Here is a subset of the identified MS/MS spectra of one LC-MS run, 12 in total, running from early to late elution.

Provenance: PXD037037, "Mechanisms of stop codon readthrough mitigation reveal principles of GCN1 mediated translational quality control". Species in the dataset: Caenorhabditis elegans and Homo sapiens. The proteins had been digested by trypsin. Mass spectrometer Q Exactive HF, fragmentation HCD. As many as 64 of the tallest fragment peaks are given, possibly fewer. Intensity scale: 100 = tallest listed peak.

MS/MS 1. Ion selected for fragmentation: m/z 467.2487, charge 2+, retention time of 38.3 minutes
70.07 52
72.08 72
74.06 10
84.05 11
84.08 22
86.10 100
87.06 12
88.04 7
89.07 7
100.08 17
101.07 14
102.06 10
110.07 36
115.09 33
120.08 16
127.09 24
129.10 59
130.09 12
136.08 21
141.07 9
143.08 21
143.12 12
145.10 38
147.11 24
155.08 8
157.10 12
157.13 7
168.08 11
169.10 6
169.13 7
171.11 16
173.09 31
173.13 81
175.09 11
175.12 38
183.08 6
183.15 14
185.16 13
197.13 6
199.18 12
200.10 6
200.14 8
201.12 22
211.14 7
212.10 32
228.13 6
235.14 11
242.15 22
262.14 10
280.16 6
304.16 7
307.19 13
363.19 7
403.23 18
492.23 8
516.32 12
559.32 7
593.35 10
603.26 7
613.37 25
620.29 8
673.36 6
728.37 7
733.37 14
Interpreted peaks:
| m/z | ion |
|---|---|
| 147.11 | y1 +K |
| 262.14 | y2 +D |
| 363.19 | y3 +T |
| 492.23 | y4 +E |
| 620.29 | y5 +Q |
| 733.37 | y6 +L |
| 201.12 | b2 +SI |
| 129.10 | y1-H2O |
| 130.09 | y1-NH3 |
| 603.26 | y5-NH3 |
| 173.13 | a2 |
| 74.06 | immonium T |
| 84.05 | immonium E-H2O |
| 84.08 | immonium K-NH3 |
| 86.10 | immonium L/I |
| 88.04 | immonium D |
| 101.07 | immonium Q |
| 102.06 | immonium E |
Possible peptides:
#1 SILQETDK (99%)
Protein match: Large ribosomal subunit protein uL10m (mrpl-10, Q21083)
Protein positions: 157-164
Organism: Caenorhabditis elegans

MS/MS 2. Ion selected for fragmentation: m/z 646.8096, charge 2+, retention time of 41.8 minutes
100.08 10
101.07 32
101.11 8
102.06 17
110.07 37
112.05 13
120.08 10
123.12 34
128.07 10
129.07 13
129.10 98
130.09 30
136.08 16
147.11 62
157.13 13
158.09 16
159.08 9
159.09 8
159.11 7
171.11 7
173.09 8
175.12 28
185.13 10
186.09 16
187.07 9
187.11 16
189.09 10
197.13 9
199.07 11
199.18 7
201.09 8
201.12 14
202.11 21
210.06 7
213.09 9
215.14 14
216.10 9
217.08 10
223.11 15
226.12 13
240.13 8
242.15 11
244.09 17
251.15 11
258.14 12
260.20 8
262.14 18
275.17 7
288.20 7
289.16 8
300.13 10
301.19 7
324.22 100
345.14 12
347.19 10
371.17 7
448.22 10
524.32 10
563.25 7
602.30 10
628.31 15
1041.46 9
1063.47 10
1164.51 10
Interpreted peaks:
| m/z | ion |
|---|---|
| 147.11 | y1 +K |
| 262.14 | y2 +D |
| 448.22 | y3 +W |
| 563.25 | y4 +D |
| 1063.47 | y9 |
| 1164.51 | y10 +T |
| 129.10 | y1-H2O |
| 130.09 | y1-NH3 |
| 101.11 | a1 |
| 101.07 | immonium Q |
| 159.09 | immonium W |
Possible peptides:
#1 KTDGSIQDWDK (99%)
Protein match: Skp1-related protein (skr-2, G5EDD8)
Protein positions: 92-102
Organism: Caenorhabditis elegans

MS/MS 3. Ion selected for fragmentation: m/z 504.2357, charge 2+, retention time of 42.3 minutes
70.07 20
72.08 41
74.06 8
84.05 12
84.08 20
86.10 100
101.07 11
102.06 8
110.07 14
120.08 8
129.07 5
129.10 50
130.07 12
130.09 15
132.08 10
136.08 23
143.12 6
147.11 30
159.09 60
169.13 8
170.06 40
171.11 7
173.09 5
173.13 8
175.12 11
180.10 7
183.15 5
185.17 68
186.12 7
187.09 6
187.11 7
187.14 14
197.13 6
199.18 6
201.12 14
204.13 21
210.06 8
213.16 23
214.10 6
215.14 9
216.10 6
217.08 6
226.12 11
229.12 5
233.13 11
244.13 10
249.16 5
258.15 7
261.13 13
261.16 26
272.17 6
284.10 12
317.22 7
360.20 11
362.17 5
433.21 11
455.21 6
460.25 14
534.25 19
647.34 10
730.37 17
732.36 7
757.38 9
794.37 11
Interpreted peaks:
| m/z | ion |
|---|---|
| 147.11 | y1 +K |
| 204.13 | y2 +G |
| 317.22 | y3 +L |
| 129.10 | y1-H2O |
| 130.09 | y1-NH3 |
| 186.12 | y2-H2O |
| 187.11 | y2-NH3 |
| 757.38 | y7-CH4SO |
| 284.10 | b2-NH3 |
| 84.05 | immonium E-H2O |
| 84.08 | immonium K-NH3 |
| 86.10 | immonium L/I |
| 102.06 | immonium E |
| 159.09 | immonium W |
Possible peptides:
#1 WNM[Oxidation]ENLGK (90%)
Protein match: Histidine phosphatase family protein (acp-6, Q9GUF2)
Protein positions: 191-198
Organism: Caenorhabditis elegans

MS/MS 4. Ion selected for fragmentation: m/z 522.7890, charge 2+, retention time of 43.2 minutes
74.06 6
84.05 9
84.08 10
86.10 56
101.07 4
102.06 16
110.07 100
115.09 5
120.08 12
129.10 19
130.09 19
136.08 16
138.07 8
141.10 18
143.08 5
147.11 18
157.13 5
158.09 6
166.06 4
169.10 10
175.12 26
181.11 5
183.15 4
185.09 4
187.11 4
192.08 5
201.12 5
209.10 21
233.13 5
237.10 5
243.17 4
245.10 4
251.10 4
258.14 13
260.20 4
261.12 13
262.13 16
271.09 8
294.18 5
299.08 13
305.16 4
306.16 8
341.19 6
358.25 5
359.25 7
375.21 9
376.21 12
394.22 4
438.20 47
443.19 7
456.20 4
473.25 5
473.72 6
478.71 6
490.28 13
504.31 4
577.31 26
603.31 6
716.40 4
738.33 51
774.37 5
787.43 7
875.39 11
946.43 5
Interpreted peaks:
| m/z | ion |
|---|---|
| 147.11 | y1 +K |
| 603.31 | y5 |
| 716.40 | y6 +L |
| 787.43 | y7 +A |
| 394.22 | y7 2+ |
| 258.14 | b3 +SGI |
| 129.10 | y1-H2O |
| 130.09 | y1-NH3 |
| 84.05 | immonium E-H2O |
| 84.08 | immonium K-NH3 |
| 86.10 | immonium L/I |
| 101.07 | immonium Q |
| 102.06 | immonium E |
Possible peptides:
#1 SGIALEAQQK (90%)
Protein match: CPN-1 (cpn-1, G5EFB5)
Protein positions: 13-22
Organism: Caenorhabditis elegans

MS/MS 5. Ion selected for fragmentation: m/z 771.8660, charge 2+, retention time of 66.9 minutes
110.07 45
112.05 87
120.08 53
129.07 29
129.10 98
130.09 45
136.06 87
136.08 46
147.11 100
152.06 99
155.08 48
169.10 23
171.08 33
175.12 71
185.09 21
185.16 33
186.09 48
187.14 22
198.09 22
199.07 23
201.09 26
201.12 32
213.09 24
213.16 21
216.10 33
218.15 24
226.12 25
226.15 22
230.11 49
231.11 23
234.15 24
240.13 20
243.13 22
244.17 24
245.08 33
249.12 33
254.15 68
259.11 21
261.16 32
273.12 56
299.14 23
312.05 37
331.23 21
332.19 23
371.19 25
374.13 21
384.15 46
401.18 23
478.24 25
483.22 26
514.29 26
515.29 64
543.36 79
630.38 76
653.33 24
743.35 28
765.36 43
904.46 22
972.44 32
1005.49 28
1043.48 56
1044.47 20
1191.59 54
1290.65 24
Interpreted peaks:
| m/z | ion |
|---|---|
| 147.11 | y1 +K |
| 261.16 | y2 +N |
| 332.19 | y3 +A |
| 653.33 | y6 +YSA |
| 972.44 | y9 +GFD |
| 1043.48 | y10 +A |
| 216.10 | b2 +QS |
| 273.12 | b3 +G |
| 401.18 | b4 +Q |
| 129.10 | y1-H2O |
| 130.09 | y1-NH3 |
| 198.09 | b2-H2O |
| 199.07 | b2-NH3 |
| 384.15 | b4-NH3 |
| 483.22 | b5-NH3 |
| 230.11 | internal-SAA |
| 120.08 | immonium F |
| 136.08 | immonium Y |
Possible peptides:
#1 QSGQVAGFDYSAANK (99%)
Protein match: Probable cytochrome c 2.2 (cyc-2.2, Q23240)
Protein positions: 54-68
Organism: Caenorhabditis elegans

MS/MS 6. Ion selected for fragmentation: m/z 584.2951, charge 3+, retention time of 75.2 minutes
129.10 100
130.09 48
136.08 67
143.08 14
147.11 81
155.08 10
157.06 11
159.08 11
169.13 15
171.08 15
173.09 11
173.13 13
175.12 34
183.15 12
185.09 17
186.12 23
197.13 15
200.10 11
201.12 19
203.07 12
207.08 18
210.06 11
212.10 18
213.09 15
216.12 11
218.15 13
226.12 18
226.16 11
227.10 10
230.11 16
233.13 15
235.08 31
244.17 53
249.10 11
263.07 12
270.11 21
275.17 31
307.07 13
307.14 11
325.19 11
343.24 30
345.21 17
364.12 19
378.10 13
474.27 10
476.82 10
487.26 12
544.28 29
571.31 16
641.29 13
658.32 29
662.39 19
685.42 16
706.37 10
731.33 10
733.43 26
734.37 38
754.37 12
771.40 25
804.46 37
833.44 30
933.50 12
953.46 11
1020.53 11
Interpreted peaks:
| m/z | ion |
|---|---|
| 147.11 | y1 +K |
| 218.15 | y2 +A |
| 275.17 | y3 +G |
| 487.26 | y5 +PD |
| 544.28 | y6 +G |
| 658.32 | y7 +N |
| 771.40 | y8 +L |
| 571.31 | b5 |
| 734.37 | b6 +Y |
| 833.44 | b7 +V |
| 129.10 | y1-H2O |
| 130.09 | y1-NH3 |
| 201.12 | y2-NH3 |
| 641.29 | y7-NH3 |
| 754.37 | y8-NH3 |
| 343.24 | a3 |
| 270.11 | internal-GPD |
| 136.08 | immonium Y |
Possible peptides:
#1 KIEEAYVM[Oxidation]LNGPDGAK (99%)
Protein match: arginine kinase (argk-1, O45518)
Protein positions: 21-36
Organism: Caenorhabditis elegans

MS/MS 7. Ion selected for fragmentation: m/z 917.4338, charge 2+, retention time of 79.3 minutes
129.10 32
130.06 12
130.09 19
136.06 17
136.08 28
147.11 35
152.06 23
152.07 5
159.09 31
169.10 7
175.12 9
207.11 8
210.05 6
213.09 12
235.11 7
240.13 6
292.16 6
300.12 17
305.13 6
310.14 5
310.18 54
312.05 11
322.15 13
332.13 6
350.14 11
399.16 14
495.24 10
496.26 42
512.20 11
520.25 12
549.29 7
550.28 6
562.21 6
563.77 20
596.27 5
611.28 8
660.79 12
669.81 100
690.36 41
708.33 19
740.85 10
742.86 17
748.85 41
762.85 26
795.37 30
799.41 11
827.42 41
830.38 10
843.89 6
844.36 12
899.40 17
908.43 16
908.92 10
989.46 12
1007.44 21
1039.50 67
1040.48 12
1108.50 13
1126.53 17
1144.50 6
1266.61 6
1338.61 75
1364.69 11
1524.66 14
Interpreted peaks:
| m/z | ion |
|---|---|
| 147.11 | y1 +K |
| 310.18 | y2 +Y |
| 496.26 | y3 +W |
| 611.28 | y4 +D |
| 708.33 | y5 +P |
| 795.37 | y6 +S |
| 1007.44 | y8 +PD |
| 1144.50 | y9 +H |
| 742.86 | y12 2+ +ALR |
| 843.89 | y14 2+ +SD |
| 235.11 | b2 +FS |
| 350.14 | b3 +D |
| 690.36 | b6 +ALR |
| 827.42 | b7 +H |
| 1039.50 | b9 +PD |
| 520.25 | b9 2+ |
| 1126.53 | b10 +S |
| 563.77 | b10 2+ |
| 1338.61 | b12 +PD |
| 669.81 | b12 2+ |
| 1524.66 | b13 +W |
| 762.85 | b13 2+ |
| 844.36 | b14 2+ +Y |
| 129.10 | y1-H2O |
| 130.09 | y1-NH3 |
| 292.16 | y2-H2O |
| 1108.50 | b10-H2O |
| 660.79 | b12-H2O 2+ |
| 207.11 | a2 |
| 908.43 | precursor-H2O 2+ |
| 908.92 | precursor-NH3 2+ |
| 213.09 | internal-PD |
| 300.12 | internal-PDS |
| 399.16 | internal-PDW |
| 512.20 | internal-PDSPD |
| 136.08 | immonium Y |
| 159.09 | immonium W |
Possible peptides:
#1 FSDALRHPDSPDWYK (99%)
Protein match: Cytochrome oxidase c subunit VIb (cox-6b, Q9BL34)
Protein positions: 22-36
Organism: Caenorhabditis elegans

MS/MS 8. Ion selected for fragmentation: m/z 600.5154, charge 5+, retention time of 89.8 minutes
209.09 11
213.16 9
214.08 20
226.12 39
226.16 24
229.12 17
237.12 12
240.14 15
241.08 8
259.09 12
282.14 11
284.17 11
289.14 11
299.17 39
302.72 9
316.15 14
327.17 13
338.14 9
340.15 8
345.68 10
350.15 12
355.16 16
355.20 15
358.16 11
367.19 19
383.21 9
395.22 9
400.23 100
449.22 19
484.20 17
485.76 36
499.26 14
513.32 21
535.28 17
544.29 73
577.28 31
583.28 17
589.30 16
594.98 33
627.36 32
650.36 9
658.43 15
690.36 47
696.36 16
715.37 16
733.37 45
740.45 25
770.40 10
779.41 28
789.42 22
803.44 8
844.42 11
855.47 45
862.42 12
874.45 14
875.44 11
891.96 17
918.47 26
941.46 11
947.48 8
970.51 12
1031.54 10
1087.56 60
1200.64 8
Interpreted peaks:
| m/z | ion |
|---|---|
| 284.17 | y2 +HK |
| 499.26 | y4 +SQ |
| 733.37 | y6 +PH |
| 367.19 | y6 2+ |
| 862.42 | y7 +E |
| 1087.56 | y9 +PK |
| 1200.64 | y10 +L |
| 650.36 | y11 2+ +V |
| 779.41 | y13 2+ +EE |
| 891.96 | y15 2+ +PQ |
| 594.98 | y15 3+ |
| 299.17 | b3 +NAL |
| 875.44 | b8 |
| 715.37 | y6-H2O |
| 770.40 | y13-H2O 2+ |
| 282.14 | b3-NH3 |
| 316.15 | b6-NH3 2+ |
| 970.51 | b9-H2O |
| 485.76 | b9-H2O 2+ |
| 947.48 | b17-H2O 2+ |
| 340.15 | internal-EEV-H2O |
| 350.15 | internal-PDH |
| 355.16 | internal-EPQ |
| 355.20 | internal-PKE |
| 358.16 | internal-EEV |
| 449.22 | internal-PDHV |
| 484.20 | internal-EPQE |
| 577.28 | internal-PDHVQ |
| 690.36 | internal-PDHVQI |
| 696.36 | internal-PQEEVL |
Possible peptides:
#1 NALPDHVQIVEPQEEVLPKEPHSQHK (90%)
Protein match: Small ribosomal subunit protein uS3 (rps-3, P48152)
Protein positions: 204-229
Organism: Caenorhabditis elegans

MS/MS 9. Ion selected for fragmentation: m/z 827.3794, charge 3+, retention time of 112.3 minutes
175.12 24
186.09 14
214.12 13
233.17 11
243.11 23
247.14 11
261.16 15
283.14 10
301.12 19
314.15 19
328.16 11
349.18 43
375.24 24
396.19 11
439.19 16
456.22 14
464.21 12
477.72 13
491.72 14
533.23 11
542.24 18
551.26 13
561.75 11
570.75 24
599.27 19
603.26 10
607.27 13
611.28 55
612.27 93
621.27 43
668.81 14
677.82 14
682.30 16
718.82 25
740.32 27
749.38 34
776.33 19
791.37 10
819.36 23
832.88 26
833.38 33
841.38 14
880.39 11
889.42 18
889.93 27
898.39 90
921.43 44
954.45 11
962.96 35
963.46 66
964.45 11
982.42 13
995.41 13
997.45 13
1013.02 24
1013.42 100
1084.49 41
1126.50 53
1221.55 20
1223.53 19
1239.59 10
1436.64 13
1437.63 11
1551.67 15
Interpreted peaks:
| m/z | ion |
|---|---|
| 175.12 | y1 +R |
| 349.18 | y3 +SS |
| 464.21 | y4 +D |
| 611.28 | y5 +F |
| 740.32 | y6 +E |
| 898.39 | y8 +GT |
| 1013.42 | y9 +D |
| 1126.50 | y10 +L |
| 1239.59 | y11 +L |
| 301.12 | b3 +GDQ |
| 551.26 | b5 +LH |
| 682.30 | b6 +M |
| 819.36 | b7 +H |
| 982.42 | b8 +Y |
| 491.72 | b8 2+ |
| 542.24 | b9 2+ +T |
| 570.75 | b10 2+ +G |
| 621.27 | b11 2+ +T |
| 677.82 | b12 2+ +L |
| 995.41 | y9-H2O |
| 396.19 | b4-H2O |
| 533.23 | b9-H2O 2+ |
| 561.75 | b10-H2O 2+ |
| 1223.53 | b11-H2O |
| 612.27 | b11-H2O 2+ |
| 668.81 | b12-H2O 2+ |
| 791.37 | a7 |
Possible peptides:
#1 GDQLHMHYTGTLLDGTEFDSSR (99%)
Protein match: peptidylprolyl isomerase (fkb-1, Q20107)
Protein positions: 45-66
Organism: Caenorhabditis elegans
Likely interfering peptide: AAANQVFLLDSGAHYGDGTTDVTR, 3+, precursor 827.07. Ions: b3 214.12, b4 328.16, y3 375.24, b5 456.22, y7 749.38, y9 921.43, y10 1084.49, y11 1221.55, y14 1436.64, y15 1551.67

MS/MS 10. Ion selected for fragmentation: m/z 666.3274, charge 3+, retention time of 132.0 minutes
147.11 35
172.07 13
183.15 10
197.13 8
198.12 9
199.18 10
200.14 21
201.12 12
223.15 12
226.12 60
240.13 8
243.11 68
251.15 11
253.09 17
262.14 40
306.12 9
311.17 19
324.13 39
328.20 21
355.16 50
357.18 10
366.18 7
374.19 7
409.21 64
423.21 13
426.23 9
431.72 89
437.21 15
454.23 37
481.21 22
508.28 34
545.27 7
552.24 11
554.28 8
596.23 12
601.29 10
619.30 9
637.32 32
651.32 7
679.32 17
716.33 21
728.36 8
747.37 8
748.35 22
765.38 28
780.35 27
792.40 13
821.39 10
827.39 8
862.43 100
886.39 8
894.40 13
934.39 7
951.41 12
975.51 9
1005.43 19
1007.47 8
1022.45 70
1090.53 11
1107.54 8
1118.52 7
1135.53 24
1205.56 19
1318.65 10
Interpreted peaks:
| m/z | ion |
|---|---|
| 147.11 | y1 +K |
| 262.14 | y2 +D |
| 409.21 | y3 +F |
| 508.28 | y4 +V |
| 637.32 | y5 +E |
| 765.38 | y6 +Q |
| 862.43 | y7 +P |
| 431.72 | y7 2+ |
| 975.51 | y8 +L |
| 1090.53 | y9 +D |
| 1205.56 | y10 +D |
| 1318.65 | y11 +I |
| 728.36 | y12 2+ +H |
| 821.39 | y14 2+ +AD |
| 243.11 | b3 +AGN |
| 679.32 | b7 |
| 792.40 | b8 +I |
| 1022.45 | b10 +DD |
| 1135.53 | b11 +L |
| 619.30 | y5-H2O |
| 747.37 | y6-H2O |
| 748.35 | y6-NH3 |
| 423.21 | y7-NH3 2+ |
| 651.32 | y11-NH3 2+ |
| 1005.43 | b10-NH3 |
| 1118.52 | b11-NH3 |
| 1107.54 | a11 |
| 172.07 | internal-GN |
| 198.12 | internal-PQ-CO |
| 223.15 | internal-HI-CO |
| 226.12 | internal-PQ |
| 251.15 | internal-HI |
| 253.09 | internal-DH |
| 324.13 | internal-ADH |
| 355.16 | internal-PQE |
| 357.18 | internal-QEV |
| 366.18 | internal-DHI |
| 437.21 | internal-IADH |
| 454.23 | internal-DLPQ |
| 481.21 | internal-DHID |
| 601.29 | internal-PQEVF |
| 716.33 | internal-PQEVFD |
Possible peptides:
#1 AGNIADHIDDLPQEVFDK (99%)

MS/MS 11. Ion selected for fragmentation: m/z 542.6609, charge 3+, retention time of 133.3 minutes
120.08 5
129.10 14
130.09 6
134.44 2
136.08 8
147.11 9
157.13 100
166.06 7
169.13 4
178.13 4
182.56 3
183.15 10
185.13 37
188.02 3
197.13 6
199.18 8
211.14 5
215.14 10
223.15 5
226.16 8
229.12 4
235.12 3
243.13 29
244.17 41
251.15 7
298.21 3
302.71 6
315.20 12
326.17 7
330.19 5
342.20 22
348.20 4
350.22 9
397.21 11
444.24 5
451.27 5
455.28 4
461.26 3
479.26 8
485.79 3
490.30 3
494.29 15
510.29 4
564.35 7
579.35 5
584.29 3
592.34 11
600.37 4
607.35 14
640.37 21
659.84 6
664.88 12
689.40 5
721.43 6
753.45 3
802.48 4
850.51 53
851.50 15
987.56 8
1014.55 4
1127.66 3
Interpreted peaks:
| m/z | ion |
|---|---|
| 147.11 | y1 +K |
| 244.17 | y2 +P |
| 315.20 | y3 +A |
| 444.24 | y4 +E |
| 640.37 | y6 +PV |
| 753.45 | y7 +L |
| 850.51 | y8 +P |
| 987.56 | y9 +H |
| 494.29 | y9 2+ |
| 664.88 | y12 2+ +EVI |
| 721.43 | y13 2+ +L |
| 185.13 | b2 +AL |
| 298.21 | b3 +L |
| 129.10 | y1-H2O |
| 130.09 | y1-NH3 |
| 226.16 | y2-H2O |
| 157.13 | a2 |
| 169.13 | internal-PV-CO |
| 183.15 | internal-PL-CO |
| 197.13 | internal-PV |
| 211.14 | internal-PL |
| 215.14 | internal-LE-CO |
| 223.15 | internal-IH-CO |
| 229.12 | internal-EV |
| 235.12 | internal-HP |
| 243.13 | internal-LE |
| 251.15 | internal-IH |
| 326.17 | internal-PVE |
| 342.20 | internal-LEV |
| 348.20 | internal-IHP |
| 350.22 | internal-VIH |
| 397.21 | internal-PVEA |
| 455.28 | internal-LLEV |
| 479.26 | internal-EVIH |
| 607.35 | internal-PLPVEA |
Possible peptides:
#1 ALLEVIHPLPVEAPK (99%)
Protein match: Twinfilin (twf-2, Q20173)
Protein positions: 301-315
Organism: Caenorhabditis elegans

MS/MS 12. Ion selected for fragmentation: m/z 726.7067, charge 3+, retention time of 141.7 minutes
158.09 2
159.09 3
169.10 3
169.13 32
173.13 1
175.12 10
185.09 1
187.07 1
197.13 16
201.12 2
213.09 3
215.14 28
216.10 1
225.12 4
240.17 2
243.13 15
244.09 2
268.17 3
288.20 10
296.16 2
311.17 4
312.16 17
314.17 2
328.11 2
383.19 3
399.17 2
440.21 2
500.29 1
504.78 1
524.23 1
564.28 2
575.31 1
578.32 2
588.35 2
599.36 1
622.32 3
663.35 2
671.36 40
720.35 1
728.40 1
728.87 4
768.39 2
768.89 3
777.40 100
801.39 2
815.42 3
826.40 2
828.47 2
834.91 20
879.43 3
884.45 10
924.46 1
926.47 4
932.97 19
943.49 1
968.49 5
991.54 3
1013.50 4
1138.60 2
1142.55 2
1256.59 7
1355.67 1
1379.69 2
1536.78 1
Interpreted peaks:
| m/z | ion |
|---|---|
| 175.12 | y1 +R |
| 588.35 | y6 |
| 504.78 | y9 2+ +YTR |
| 578.32 | y10 2+ +F |
| 671.36 | y11 2+ +W |
| 728.87 | y12 2+ +D |
| 777.40 | y13 2+ +P |
| 834.91 | y14 2+ +D |
| 884.45 | y15 2+ +V |
| 932.97 | y16 2+ +P |
| 622.32 | y16 3+ |
| 968.49 | y17 2+ +A |
| 243.13 | b2 +EL |
| 314.17 | b3 +A |
| 158.09 | y1-NH3 |
| 500.29 | y5-NH3 |
| 828.47 | y8-NH3 |
| 991.54 | y9-NH3 |
| 1138.60 | y10-NH3 |
| 720.35 | y12-NH3 2+ |
| 768.39 | y13-H2O 2+ |
| 768.89 | y13-NH3 2+ |
| 826.40 | y14-NH3 2+ |
| 924.46 | y16-NH3 2+ |
| 225.12 | b2-H2O |
| 296.16 | b3-H2O |
| 215.14 | a2 |
| 169.10 | internal-AP |
| 169.13 | internal-PV-CO |
| 173.13 | internal-SL-CO |
| 185.09 | internal-DP-CO |
| 197.13 | internal-PV |
| 201.12 | internal-SL |
| 213.09 | internal-DP |
| 268.17 | internal-APV |
| 312.16 | internal-PVD |
| 328.11 | internal-DPD |
| 383.19 | internal-APVD |
| 399.17 | internal-PDW |
| 524.23 | internal-PVDPD |
| 159.09 | immonium W |
Possible peptides:
#1 ELAPVDPDWFYTRAASLAR (99%)
Protein match: Small ribosomal subunit protein eS19 (rps-19, O18650)
Protein positions: 45-63
Organism: Caenorhabditis elegans